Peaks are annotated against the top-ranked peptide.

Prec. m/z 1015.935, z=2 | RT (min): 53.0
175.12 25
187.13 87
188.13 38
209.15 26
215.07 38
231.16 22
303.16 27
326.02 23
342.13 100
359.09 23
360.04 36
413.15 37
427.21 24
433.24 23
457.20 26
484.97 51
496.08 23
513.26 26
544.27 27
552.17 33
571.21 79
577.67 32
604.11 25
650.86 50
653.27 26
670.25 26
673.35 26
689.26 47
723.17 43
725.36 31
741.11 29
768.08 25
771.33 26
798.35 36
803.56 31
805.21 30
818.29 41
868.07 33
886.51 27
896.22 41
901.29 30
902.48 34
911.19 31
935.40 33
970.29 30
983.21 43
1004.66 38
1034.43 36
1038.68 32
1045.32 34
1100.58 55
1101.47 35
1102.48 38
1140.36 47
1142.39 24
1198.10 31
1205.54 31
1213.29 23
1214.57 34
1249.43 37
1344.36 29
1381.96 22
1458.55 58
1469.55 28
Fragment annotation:
| m/z | ion |
|---|---|
| 342.13 | y3 |
| 413.15 | y4 |
| 571.21 | y6 |
| 670.25 | y7 |
| 798.35 | y8 |
| 1100.58 | y11 |
| 215.07 | b2 |
| 689.26 | b6 |
| 818.29 | b7 |
| 1102.48 | b10 |
| 653.27 | y7-NH3 |
| 513.26 | y10-H2O 2+ |
| 427.21 | b4-H2O |
| 187.13 | a2 |
| 1101.47 | y11 iso1 |
Call: TLDDEDELGNMQVSAAHEG, 0.99
Monoisotopic mass: 2029.8535 Da; Bonds covered: 10 of 18; Measured neutral mass: 2029.855 Da; Stretches of unproven order: T1-L2, D3-D6, G9-N10, S14-A15, H17-G19

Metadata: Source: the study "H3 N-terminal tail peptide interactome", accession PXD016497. Sample from Xenopus laevis. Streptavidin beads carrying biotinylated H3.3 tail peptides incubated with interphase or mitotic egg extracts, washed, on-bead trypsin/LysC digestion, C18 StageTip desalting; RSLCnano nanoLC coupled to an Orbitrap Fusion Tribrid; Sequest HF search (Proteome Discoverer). Digested with trypsin. Fragmentation type: HCD. MS2 resolution: low (0.5 m/z tolerance).